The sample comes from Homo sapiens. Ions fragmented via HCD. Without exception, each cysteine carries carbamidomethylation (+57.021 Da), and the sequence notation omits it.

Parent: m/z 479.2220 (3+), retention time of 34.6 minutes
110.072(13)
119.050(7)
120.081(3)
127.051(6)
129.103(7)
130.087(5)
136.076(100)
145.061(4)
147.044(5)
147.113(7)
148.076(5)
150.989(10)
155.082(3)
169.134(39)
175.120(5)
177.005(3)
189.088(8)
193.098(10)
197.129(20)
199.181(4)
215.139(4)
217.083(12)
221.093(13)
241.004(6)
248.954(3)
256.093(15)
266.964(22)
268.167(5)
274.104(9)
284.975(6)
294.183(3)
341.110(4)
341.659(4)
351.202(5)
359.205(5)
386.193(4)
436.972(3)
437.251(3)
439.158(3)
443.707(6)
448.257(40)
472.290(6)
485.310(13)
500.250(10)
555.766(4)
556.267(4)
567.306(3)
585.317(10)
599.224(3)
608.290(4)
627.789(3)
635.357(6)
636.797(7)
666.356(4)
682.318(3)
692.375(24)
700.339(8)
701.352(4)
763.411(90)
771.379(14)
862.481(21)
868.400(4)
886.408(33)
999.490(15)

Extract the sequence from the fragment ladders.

For precursor m/z 479.2220 and charge 3+: neutral mass 1434.644 Da.

y series from the C-terminal end, starting value H2O + H+ (19.018):
y1 147.113: +128.095 = K
y2 294.183: +147.070 = F
y3 351.202: +57.019 = G
y4 448.257: +97.055 = P
y5 585.317: +137.060 = H
y6 700.339: +115.022 = D
y7 771.379: +71.040 = A
y8 886.408: +115.029 = D
y9 999.490: +113.082 = L/I
Between the last y ion and the whole peptide (MH+): 436.16 = an open gap

What the steps support is (436.16 Da)LDADHPGFK; they leave the rest open. Each L may be isoleucine.

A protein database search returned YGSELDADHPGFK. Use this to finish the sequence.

- YGSE: calculated 436.159, observed 436.16
Total: 1434.642 Da calculated, 1434.644 Da from the precursor.

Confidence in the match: 99%
Fragment annotation:
| m/z | ion |
|---|---|
| 110.072 | H immonium |
| 120.081 | F immonium |
| 127.051 | int. GS-H2O |
| 129.103 | y1-H2O |
| 130.087 | y1-NH3 |
| 136.076 | Y immonium |
| 145.061 | int. GS |
| 147.113 | y1 |
| 155.082 | int. PG |
| 189.088 | int. SE-CO |
| 193.098 | a2 |
| 217.083 | int. SE |
| 221.093 | b2 |
| 256.093 | int. GSE-H2O |
| 274.104 | int. GSE |
| 294.183 | y2 |
| 351.202 | y3 |
| 386.193 | y7++ |
| 439.158 | int. DADH |
| 443.707 | y8++ |
| 448.257 | y4 |
| 500.250 | y9++ |
| 555.766 | y10-H2O++ |
| 556.267 | y10-H2O++ iso1 |
| 585.317 | y5 |
| 608.290 | y11++ |
| 627.789 | y12-H2O++ |
| 636.797 | y12++ |
| 700.339 | y6 |
| 771.379 | y7 |
| 868.400 | y8-H2O |
| 886.408 | y8 |
| 999.490 | y9 |